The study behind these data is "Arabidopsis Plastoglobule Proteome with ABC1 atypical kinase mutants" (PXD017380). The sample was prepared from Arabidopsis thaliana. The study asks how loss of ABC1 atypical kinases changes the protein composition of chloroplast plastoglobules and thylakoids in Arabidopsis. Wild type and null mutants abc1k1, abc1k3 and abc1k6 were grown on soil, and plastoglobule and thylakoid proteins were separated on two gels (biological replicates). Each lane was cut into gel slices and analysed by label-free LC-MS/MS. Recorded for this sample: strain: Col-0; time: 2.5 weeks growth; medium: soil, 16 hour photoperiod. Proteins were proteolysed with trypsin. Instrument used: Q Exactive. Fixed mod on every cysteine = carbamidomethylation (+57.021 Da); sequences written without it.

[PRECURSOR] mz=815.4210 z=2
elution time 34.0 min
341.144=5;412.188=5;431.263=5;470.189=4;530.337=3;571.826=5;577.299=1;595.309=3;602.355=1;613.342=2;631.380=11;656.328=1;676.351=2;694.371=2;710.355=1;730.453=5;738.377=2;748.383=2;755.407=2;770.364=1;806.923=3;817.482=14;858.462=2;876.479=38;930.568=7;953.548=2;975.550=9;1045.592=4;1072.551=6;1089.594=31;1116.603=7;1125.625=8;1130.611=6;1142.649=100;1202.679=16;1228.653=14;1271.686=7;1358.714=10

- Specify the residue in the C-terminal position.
  It is lysine (K).

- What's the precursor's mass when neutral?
  1628.827 Da, the result of (m/z minus 1.00728) times 2.

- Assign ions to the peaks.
  431.263 y_4 | 530.337 y_5 +V | 631.380 y_6 +T | 730.453 y_7 +V | 817.482 y_8 +S | 930.568 y_9 +L | 1045.592 y_10 +D | 1142.649 y_11 +P | 571.826 y_11²⁺ | 1271.686 y_12 +E | 1358.714 y_13 +S | 1125.625 y_11-NH3 | 341.144 b_4-H2O | 470.189 b_5-H2O

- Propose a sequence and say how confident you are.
  AAESEPDLSVTVNGLK
Probability: 0.99

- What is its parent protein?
  Dihydropyrimidine dehydrogenase (NADP(+)), chloroplastic (PYD1, Q9LVI9), residues 45 to 60 (shared; other genes: 1).

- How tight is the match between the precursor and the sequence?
  The m/z calculates to 815.4201, so the error is +1.1 ppm.

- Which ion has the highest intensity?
  The annotation at m/z 1142.649 is y_11, which stands for the last 11 residues (PDLSVTVNGLK), charge 1+.